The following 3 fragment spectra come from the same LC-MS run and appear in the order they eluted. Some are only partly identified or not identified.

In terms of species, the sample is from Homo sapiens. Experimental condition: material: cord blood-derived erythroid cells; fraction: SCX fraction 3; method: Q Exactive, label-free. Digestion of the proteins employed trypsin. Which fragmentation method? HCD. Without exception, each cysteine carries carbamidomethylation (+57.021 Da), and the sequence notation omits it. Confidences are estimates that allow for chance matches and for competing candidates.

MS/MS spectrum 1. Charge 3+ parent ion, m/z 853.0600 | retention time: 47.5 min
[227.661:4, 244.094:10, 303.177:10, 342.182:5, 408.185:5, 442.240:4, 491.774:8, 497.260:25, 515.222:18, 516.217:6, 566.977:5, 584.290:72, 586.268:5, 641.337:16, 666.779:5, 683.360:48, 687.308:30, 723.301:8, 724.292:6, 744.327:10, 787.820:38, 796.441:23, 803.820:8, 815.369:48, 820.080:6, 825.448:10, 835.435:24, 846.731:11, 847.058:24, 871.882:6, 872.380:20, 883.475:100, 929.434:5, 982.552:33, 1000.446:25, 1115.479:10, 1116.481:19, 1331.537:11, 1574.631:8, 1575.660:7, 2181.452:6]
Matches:
* RQDDATGAGQDSENEVSLVSGHQR with an M+1 precursor (prob. 0.90)
Calculated monoisotopic mass: 2555.1596 Da | Bond coverage: 17 of 23 | Protein match: Ankyrin-1 (ANK1, P16157)
Peak annotations: [(244.094, "int(QD)"), (303.177, "y2"), (342.182, "y6++"), (408.185, "b8++"), (442.240, "y8++"), (491.774, "y9++"), (497.260, "y4"), (515.222, "b4"), (584.290, "y5"), (586.268, "b5"), (683.360, "y6"), (687.308, "b6"), (723.301, "b14++"), (744.327, "b7"), (787.820, "b15++"), (796.441, "y7"), (815.369, "b8"), (846.731, "p-H2O+++"), (847.058, "p-NH3+++"), (872.380, "b9"), (883.475, "y8"), (982.552, "y9"), (1000.446, "b10"), (1115.479, "b11"), (1116.481, "b11 isotope"), (1331.537, "b13"), (1574.631, "b15")]

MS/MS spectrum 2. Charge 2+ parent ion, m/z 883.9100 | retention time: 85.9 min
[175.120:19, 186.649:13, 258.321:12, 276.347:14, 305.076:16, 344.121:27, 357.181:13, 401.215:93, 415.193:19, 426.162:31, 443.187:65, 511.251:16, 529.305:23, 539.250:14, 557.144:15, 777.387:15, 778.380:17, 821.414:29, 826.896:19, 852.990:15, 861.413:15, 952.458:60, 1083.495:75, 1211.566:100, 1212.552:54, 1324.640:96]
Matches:
* N[Deamidated]GGNVLQMMYEKPER (prob. 0.50)
* NGGN[Deamidated]VLQMMYEKPER (prob. 0.45)
The site of the modification is ambiguous.
Protein match: Deoxycytidine kinase (DCK, P27707)
Peak annotations (top candidate): [(175.120, "y1"), (344.121, "b4"), (401.215, "y3"), (415.193, "a5"), (426.162, "b5-NH3"), (443.187, "b5"), (529.305, "y4"), (539.250, "b6-NH3"), (821.414, "y6"), (952.458, "y7"), (1083.495, "y8"), (1211.566, "y9"), (1324.640, "y10")]

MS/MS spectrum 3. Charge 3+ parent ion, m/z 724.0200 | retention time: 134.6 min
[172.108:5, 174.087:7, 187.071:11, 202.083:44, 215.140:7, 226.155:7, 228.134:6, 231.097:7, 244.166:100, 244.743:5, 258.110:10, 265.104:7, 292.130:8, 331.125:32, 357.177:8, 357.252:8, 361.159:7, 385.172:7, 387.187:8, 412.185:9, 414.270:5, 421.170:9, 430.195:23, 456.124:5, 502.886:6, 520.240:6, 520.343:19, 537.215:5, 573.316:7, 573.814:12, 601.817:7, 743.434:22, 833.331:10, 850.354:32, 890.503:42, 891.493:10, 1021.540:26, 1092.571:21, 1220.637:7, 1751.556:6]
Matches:
* NSEVYQEVQAMFDTLGIPK with an M+1 precursor (prob. 0.85)
Calculated monoisotopic mass: 2168.0460 Da | Bond coverage: 12 of 18 | Protein match: Protein FAM98B (FAM98B, Q52LJ0)
Peak annotations: [(174.087, "a2"), (202.083, "b2"), (215.140, "int(TL)"), (226.155, "y2-H2O"), (228.134, "int(VQ)"), (244.166, "y2"), (258.110, "int(QE)"), (292.130, "int(YQ)"), (331.125, "b3"), (357.177, "int(QEV)"), (357.252, "y3"), (387.187, "int(DTLG)"), (412.185, "b4-H2O"), (414.270, "y4"), (421.170, "int(YQE)"), (430.195, "b4"), (520.240, "int(EVYQ)"), (601.817, "y11-H2O++"), (743.434, "y7"), (833.331, "b7-NH3"), (850.354, "b7"), (890.503, "y8"), (1021.540, "y9"), (1092.571, "y10"), (1220.637, "y11")]